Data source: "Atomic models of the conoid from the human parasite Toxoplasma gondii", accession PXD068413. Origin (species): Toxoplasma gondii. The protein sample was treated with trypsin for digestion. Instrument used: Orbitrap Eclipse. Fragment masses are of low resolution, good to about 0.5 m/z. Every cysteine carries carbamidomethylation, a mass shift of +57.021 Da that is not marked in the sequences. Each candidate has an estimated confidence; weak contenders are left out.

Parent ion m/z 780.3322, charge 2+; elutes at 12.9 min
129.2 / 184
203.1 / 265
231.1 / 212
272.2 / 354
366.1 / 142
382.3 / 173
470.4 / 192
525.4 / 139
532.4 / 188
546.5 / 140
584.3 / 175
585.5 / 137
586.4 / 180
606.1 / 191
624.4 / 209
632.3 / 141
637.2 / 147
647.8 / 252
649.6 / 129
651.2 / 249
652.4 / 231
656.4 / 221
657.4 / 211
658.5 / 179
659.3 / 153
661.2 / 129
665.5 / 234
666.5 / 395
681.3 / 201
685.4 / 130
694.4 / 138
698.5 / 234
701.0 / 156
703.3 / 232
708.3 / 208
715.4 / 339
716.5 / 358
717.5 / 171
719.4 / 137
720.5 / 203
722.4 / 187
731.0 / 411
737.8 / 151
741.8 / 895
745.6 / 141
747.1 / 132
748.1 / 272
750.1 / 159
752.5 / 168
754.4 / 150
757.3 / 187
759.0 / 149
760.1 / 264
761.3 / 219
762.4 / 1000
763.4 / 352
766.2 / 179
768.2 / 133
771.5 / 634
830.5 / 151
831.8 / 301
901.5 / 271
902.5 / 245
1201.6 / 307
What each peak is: 203.1 a2, 231.1 b2, 272.2 y2, 584.3 y5-NH3, 659.3 b6, 665.5 y12++, 715.4 y6, 771.5 prec-H2O++, 830.5 y7, 901.5 y8, 1201.6 y11
Putative IDs:
1) TEQGNEADNAEEPR [0.90]
Molecular formula: C60H94N20O29; Calculated mass: 1558.6496 Da; Mass error: +0.2 ppm; Intensity explained: 20%; Cleavages seen: 6 of 13; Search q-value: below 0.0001; Protein match: Uncharacterized protein (TGME49_220900, S8GTQ4); Position in protein: 82-95; Neutral mass: 1558.650 Da